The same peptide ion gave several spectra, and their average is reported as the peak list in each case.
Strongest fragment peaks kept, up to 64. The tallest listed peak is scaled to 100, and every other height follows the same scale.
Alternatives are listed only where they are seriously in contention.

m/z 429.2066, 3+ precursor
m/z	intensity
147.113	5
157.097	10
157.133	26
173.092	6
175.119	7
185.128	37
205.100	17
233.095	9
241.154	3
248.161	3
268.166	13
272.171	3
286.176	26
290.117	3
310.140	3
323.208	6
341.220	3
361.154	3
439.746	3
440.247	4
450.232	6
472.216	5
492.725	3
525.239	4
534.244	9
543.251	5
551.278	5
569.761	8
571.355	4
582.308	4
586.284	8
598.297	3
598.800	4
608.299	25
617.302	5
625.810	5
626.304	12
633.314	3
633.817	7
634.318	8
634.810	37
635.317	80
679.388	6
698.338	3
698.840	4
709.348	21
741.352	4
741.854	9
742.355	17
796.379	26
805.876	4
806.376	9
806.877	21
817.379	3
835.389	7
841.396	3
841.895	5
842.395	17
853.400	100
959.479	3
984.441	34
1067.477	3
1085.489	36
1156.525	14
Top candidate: IATM[Oxidation]GSTGTSSTR
Assignment confidence: 0.99
Chemical formula: C49H88N16O22S; Monoisotopic mass: 1284.5980 Da; Share of listed intensity explained: 39%; Bonds covered: 9 of 12; Source protein: Murein hydrolase activator NlpD (nlpD, P0ADA3); Residues: 346-358; Species: Escherichia coli; Order taken from the database: I1-A2, S10-T12
Assignments:
147.113	5	unknown
157.097	10	unknown
157.133	26	a2
173.092	6	int. AT
175.119	7	y1
185.128	37	b2
205.100	17	unknown
233.095	9	unknown
241.154	3	unknown
248.161	3	unknown
268.166	13	b3-H2O
272.171	3	unknown
286.176	26	b3
290.117	3	unknown
310.140	3	unknown
323.208	6	unknown
341.220	3	unknown
361.154	3	unknown
439.746	3	unknown
440.247	4	unknown
450.232	6	y4
472.216	5	unknown
492.725	3	unknown
525.239	4	unknown
534.244	9	unknown
543.251	5	unknown
551.278	5	y5
569.761	8	unknown
571.355	4	unknown
582.308	4	unknown
586.284	8	unknown
598.297	3	unknown
598.800	4	unknown
608.299	25	y6
617.302	5	unknown
625.810	5	unknown
626.304	12	unknown
633.314	3	unknown
633.817	7	unknown
634.318	8	unknown
634.810	37	unknown
635.317	80	unknown
679.388	6	unknown
698.338	3	unknown
698.840	4	unknown
709.348	21	y7
741.352	4	unknown
741.854	9	unknown
742.355	17	unknown
796.379	26	y8
805.876	4	unknown
806.376	9	unknown
806.877	21	unknown
817.379	3	unknown
835.389	7	y9-H2O
841.396	3	unknown
841.895	5	unknown
842.395	17	unknown
853.400	100	y9
959.479	3	unknown
984.441	34	unknown
1067.477	3	unknown
1085.489	36	unknown
1156.525	14	unknown

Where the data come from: The sample was obtained from Escherichia coli. The experiment used HCD for fragmentation.